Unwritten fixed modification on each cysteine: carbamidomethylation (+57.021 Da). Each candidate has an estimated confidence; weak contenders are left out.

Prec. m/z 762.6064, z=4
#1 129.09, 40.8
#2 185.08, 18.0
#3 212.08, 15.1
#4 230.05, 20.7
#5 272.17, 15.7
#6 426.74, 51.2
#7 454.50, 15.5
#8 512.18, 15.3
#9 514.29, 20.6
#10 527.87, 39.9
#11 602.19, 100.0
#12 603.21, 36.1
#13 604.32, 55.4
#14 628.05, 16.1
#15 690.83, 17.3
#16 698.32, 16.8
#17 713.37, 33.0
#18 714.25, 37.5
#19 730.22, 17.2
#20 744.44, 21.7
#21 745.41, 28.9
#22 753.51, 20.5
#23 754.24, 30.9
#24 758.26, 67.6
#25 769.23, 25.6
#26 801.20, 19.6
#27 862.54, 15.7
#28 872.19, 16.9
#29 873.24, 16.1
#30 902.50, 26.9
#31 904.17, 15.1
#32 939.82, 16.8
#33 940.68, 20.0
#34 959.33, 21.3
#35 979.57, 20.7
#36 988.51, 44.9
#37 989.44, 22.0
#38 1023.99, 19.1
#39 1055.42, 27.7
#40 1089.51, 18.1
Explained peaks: y1-H2O (129.09), b2-H2O (212.08), b2 (230.05), y5 (602.19), y5 isotope (603.21), y6 (730.22), parent-H2O++++ (758.26), y7 (801.20), y8 (872.19), y26+++ (902.50), y18++ (939.82), y9 (959.33), y19-H2O++ (979.57), y19++ (988.51), y20++ (1023.99), b10-NH3 (1055.42), y21++ (1089.51)
Proposed sequence: QTLGVFSHMAPSDGKENSTTSAAQPDNEK
Probability: 90%
Mods: none
Molecular formula: C126H199N37O49S
Calculated mass: 3046.3938 Da
Share of listed intensity explained: 48%
Protein's organism: Drosophila melanogaster

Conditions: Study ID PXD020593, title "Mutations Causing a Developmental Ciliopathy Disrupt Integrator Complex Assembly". The study's record names Drosophila melanogaster and Homo sapiens. Proteolysis: trypsin. Recorded on Orbitrap Fusion. Fragment masses are of low resolution, good to about 0.5 m/z.